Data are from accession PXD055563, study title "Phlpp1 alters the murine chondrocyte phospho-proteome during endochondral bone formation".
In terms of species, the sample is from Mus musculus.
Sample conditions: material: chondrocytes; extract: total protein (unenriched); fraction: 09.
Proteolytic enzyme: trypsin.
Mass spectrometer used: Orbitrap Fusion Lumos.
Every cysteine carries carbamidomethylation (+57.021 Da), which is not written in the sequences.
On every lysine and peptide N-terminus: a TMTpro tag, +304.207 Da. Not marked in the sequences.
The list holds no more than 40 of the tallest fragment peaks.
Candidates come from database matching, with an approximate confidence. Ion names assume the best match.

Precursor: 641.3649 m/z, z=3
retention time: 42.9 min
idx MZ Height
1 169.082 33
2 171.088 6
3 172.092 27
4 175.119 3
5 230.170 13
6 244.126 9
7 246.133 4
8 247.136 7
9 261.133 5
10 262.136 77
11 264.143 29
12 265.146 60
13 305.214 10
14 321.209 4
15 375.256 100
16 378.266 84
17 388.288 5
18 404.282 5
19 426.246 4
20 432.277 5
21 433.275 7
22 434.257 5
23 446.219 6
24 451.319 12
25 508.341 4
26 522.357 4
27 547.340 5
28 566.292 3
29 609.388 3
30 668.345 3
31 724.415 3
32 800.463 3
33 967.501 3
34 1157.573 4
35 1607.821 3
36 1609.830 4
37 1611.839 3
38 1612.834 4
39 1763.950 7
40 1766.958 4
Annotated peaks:
451.319  y1
305.214  cleaved tag
508.341  y2
724.415  y4
609.388  y3
967.501  y6
Leading candidate: KW(+31.99)QDDTGK
Confidence: weak